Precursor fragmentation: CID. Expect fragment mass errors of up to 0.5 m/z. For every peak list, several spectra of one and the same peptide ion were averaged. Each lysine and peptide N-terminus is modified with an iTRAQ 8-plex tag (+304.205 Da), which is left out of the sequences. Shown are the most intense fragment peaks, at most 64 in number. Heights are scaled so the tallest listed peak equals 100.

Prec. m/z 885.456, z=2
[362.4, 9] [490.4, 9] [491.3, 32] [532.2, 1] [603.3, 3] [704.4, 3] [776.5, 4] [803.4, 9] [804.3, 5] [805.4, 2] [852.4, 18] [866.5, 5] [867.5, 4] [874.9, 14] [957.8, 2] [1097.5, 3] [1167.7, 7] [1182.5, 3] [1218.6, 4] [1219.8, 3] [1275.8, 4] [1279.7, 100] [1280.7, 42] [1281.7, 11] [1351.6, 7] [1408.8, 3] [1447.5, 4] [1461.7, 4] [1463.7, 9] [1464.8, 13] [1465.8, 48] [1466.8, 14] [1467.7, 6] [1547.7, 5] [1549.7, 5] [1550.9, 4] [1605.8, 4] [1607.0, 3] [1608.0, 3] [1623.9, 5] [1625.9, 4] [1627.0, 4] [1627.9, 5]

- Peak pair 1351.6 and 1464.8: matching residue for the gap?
  Observed 113.2, residue mass 113.1, matched to leucine or isoleucine (L/I).

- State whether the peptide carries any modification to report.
  No, nothing to report.

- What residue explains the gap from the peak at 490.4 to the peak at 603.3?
  Peak-to-peak difference 112.9; matches leucine or isoleucine (L/I), residue mass 113.1.

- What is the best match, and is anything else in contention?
  GEPYSEEAIALMR
Confidence in the match: 99%

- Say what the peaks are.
  - y4, 490.4
- y5 +I, 603.3
- y7 +EA, 803.4
- y10 +YSE, 1182.5
- y11 +P, 1279.7
- y12 +E, 1408.8
- b1 +G, 362.4
- b2 +E, 491.3
- b8, 1167.7
- b10 +IA, 1351.6
- b11 +L, 1464.8
- y7 M+1, 804.3

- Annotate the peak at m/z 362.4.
  It is b1 at m/z 362.4: the first residue (G), charge 1+.

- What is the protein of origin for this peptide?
  Ribonuclease TUDOR 2 (TSN2, Q9FLT0), residues 621 to 633.

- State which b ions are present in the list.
  b1, b2, b8, b10 and b11.